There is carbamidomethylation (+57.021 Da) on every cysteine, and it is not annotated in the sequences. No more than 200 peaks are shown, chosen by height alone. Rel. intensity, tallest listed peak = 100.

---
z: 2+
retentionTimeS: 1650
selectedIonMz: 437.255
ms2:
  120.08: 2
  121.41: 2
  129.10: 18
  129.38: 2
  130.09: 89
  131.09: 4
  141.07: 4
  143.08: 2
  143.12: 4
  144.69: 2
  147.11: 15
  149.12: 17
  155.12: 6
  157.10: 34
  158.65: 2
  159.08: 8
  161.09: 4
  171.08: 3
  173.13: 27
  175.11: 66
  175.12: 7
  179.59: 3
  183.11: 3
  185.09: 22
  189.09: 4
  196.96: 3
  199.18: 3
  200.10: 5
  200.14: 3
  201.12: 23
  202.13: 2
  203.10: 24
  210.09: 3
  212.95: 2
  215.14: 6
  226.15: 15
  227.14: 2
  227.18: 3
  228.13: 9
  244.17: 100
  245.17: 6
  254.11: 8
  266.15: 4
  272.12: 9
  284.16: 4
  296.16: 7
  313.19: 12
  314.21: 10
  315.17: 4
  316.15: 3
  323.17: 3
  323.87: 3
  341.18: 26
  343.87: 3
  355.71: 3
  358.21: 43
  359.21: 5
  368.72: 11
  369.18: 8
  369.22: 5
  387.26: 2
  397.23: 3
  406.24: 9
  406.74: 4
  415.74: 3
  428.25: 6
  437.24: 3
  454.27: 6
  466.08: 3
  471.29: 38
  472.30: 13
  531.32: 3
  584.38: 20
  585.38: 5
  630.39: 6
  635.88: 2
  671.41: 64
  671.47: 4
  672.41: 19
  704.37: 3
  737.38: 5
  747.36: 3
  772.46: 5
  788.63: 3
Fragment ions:
- 147.11: y1+
- 244.17: y2+
- 358.21: y3+
- 471.29: y4+
- 584.38: y5+
- 671.41: y6+
- 772.46: y7+
- 203.10: b2+
- 129.10: y1-H2O+
- 130.09: y1-NH3+
- 226.15: y2-H2O+
- 227.14: y2-NH3+
- 341.18: y3-NH3+
- 454.27: y4-NH3+
- 185.09: b2-H2O+
- 272.12: b3-H2O+
- 175.11: a2+
- 428.25: prec-H2O++
- 161.09: int TS-CO
- 171.08: int TS-H2O
- 173.13: int SI-CO
- 183.11: int SI-H2O
- 189.09: int TS
- 199.18: int II-CO
- 200.14: int IN-CO
- 201.12: int SI
- 227.18: int II
- 228.13: int IN
- 314.21: int SII
- 131.09: y1-NH3+ M+1
- 202.13: int SI M+1
- 245.17: y2+ M+1
- 359.21: y3+ M+1
- 472.30: y4+ M+1
- 585.38: y5+ M+1
- 672.41: y6+ M+1
Proposed peptide: TTSIINPK
Certainty: 99%
Mods: none | Chemical formula: C38H68N10O13 | Calculated mass: 872.4967 Da | Explained intensity: 74% | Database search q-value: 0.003 | Precursor neutral mass: 872.495 Da | Peptide ends: one end was not made by the enzyme | Residues whose order the peaks leave open: none

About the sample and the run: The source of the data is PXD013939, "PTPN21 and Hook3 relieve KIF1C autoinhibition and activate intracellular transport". Sample from Homo sapiens. Crosslinking mass spectrometry of purified recombinant human KIF1C-GFP to probe intramolecular autoinhibitory contacts between motor domain and stalk. KIF1C was crosslinked alone at physiological salt, alone at high salt, or together with the PTPN21 FERM domain, using BS3 or EDC crosslinkers. Sample conditions: material: purified recombinant KIF1C-GFP with PTPN21 FERM domain; treatment: PTPN21 FERM domain; salt: 150 mM NaCl. Protease: trypsin. Analysis was carried out on Orbitrap Fusion.